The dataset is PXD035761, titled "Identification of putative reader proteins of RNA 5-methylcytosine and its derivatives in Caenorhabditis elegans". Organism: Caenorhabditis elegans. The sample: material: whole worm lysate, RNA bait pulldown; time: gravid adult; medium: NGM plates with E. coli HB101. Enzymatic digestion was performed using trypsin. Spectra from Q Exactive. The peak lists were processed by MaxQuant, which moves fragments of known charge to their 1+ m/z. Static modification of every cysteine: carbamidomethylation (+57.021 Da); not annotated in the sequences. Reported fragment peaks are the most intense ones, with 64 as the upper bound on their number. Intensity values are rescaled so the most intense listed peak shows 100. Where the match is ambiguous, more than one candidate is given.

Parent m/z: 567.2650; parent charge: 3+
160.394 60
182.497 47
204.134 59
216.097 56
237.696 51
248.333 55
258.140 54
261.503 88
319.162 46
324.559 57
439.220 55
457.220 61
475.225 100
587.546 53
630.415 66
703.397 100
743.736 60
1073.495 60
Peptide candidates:
1. SQENEDFFSALIDGK (0.90)
Elemental formula: C74H110N18O28
Share of listed intensity explained: 23%
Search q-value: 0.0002
Residues whose order the peaks leave open: S1-Q2, E3-F8, S9-I12, G14-K15
Fragment assignments: 703.397: y7, 204.134: y2, 216.097: b2, 319.162: y3